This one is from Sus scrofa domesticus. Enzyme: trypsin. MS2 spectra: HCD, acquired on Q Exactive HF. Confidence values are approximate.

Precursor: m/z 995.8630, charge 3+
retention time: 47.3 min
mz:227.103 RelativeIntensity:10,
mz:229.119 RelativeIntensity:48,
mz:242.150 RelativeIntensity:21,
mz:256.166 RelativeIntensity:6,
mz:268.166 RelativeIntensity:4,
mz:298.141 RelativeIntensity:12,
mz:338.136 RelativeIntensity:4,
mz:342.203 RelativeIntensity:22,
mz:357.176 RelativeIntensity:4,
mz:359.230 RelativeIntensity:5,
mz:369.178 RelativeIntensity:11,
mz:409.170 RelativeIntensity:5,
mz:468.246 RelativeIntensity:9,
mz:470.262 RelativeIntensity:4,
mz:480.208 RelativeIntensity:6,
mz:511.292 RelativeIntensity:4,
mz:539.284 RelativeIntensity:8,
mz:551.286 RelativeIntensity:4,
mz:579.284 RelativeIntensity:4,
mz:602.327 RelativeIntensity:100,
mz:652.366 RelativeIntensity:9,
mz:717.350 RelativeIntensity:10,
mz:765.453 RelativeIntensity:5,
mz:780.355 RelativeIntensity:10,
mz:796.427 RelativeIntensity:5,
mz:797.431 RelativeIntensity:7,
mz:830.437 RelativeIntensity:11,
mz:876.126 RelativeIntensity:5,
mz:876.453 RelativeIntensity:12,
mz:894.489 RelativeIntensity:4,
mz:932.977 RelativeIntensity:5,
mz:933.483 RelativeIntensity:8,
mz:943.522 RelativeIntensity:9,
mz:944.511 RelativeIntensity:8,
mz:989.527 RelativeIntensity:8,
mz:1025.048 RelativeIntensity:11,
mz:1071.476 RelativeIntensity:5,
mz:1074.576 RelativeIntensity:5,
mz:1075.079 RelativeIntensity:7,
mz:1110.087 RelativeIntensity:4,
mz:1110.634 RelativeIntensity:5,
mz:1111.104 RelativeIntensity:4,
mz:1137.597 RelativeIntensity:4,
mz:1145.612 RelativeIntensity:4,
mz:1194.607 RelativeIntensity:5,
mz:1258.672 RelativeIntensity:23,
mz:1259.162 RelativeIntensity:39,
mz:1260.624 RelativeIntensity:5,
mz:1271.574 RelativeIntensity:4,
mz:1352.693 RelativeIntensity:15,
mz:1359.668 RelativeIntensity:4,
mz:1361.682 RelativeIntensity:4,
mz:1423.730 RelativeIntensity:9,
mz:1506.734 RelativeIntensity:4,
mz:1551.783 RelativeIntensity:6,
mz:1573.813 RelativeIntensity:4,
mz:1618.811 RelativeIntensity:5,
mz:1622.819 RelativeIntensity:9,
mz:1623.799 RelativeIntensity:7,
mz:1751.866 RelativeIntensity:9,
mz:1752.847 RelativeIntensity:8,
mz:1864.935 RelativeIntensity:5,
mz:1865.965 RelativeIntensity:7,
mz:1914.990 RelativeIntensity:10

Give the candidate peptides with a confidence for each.
DLLQPEAAVALLEAQAGTGH[+57.0215]IIDPATSAR [probable]

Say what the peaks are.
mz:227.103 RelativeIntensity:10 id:internal PE,
mz:229.119 RelativeIntensity:48 id:b2,
mz:242.150 RelativeIntensity:21 id:internal LQ,
mz:256.166 RelativeIntensity:6 id:none,
mz:268.166 RelativeIntensity:4 id:none,
mz:298.141 RelativeIntensity:12 id:internal PEA,
mz:338.136 RelativeIntensity:4 id:none,
mz:342.203 RelativeIntensity:22 id:b3,
mz:357.176 RelativeIntensity:4 id:internal PATS,
mz:359.230 RelativeIntensity:5 id:none,
mz:369.178 RelativeIntensity:11 id:internal PEAA,
mz:409.170 RelativeIntensity:5 id:none,
mz:468.246 RelativeIntensity:9 id:internal LQPE,
mz:470.262 RelativeIntensity:4 id:b4,
mz:480.208 RelativeIntensity:6 id:none,
mz:511.292 RelativeIntensity:4 id:none,
mz:539.284 RelativeIntensity:8 id:internal PEAAVA,
mz:551.286 RelativeIntensity:4 id:none,
mz:579.284 RelativeIntensity:4 id:none,
mz:602.327 RelativeIntensity:100 id:y6,
mz:652.366 RelativeIntensity:9 id:none,
mz:717.350 RelativeIntensity:10 id:y7,
mz:765.453 RelativeIntensity:5 id:none,
mz:780.355 RelativeIntensity:10 id:none,
mz:796.427 RelativeIntensity:5 id:none,
mz:797.431 RelativeIntensity:7 id:none,
mz:830.437 RelativeIntensity:11 id:y8,
mz:876.126 RelativeIntensity:5 id:none,
mz:876.453 RelativeIntensity:12 id:y17^2,
mz:894.489 RelativeIntensity:4 id:none,
mz:932.977 RelativeIntensity:5 id:y18^2,
mz:933.483 RelativeIntensity:8 id:y18^2 isotope,
mz:943.522 RelativeIntensity:9 id:y9,
mz:944.511 RelativeIntensity:8 id:none,
mz:989.527 RelativeIntensity:8 id:y19^2,
mz:1025.048 RelativeIntensity:11 id:y20^2,
mz:1071.476 RelativeIntensity:5 id:none,
mz:1074.576 RelativeIntensity:5 id:y21^2,
mz:1075.079 RelativeIntensity:7 id:y21^2 isotope,
mz:1110.087 RelativeIntensity:4 id:y22^2,
mz:1110.634 RelativeIntensity:5 id:none,
mz:1111.104 RelativeIntensity:4 id:none,
mz:1137.597 RelativeIntensity:4 id:y10,
mz:1145.612 RelativeIntensity:4 id:y23^2,
mz:1194.607 RelativeIntensity:5 id:y11,
mz:1258.672 RelativeIntensity:23 id:y25^2,
mz:1259.162 RelativeIntensity:39 id:none,
mz:1260.624 RelativeIntensity:5 id:none,
mz:1271.574 RelativeIntensity:4 id:none,
mz:1352.693 RelativeIntensity:15 id:y13,
mz:1359.668 RelativeIntensity:4 id:none,
mz:1361.682 RelativeIntensity:4 id:none,
mz:1423.730 RelativeIntensity:9 id:y14,
mz:1506.734 RelativeIntensity:4 id:none,
mz:1551.783 RelativeIntensity:6 id:y15,
mz:1573.813 RelativeIntensity:4 id:none,
mz:1618.811 RelativeIntensity:5 id:none,
mz:1622.819 RelativeIntensity:9 id:y16,
mz:1623.799 RelativeIntensity:7 id:none,
mz:1751.866 RelativeIntensity:9 id:y17,
mz:1752.847 RelativeIntensity:8 id:none,
mz:1864.935 RelativeIntensity:5 id:y18,
mz:1865.965 RelativeIntensity:7 id:none,
mz:1914.990 RelativeIntensity:10 id:none

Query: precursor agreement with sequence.
Theoretical m/z = 995.8595, thus error = +3.5 ppm.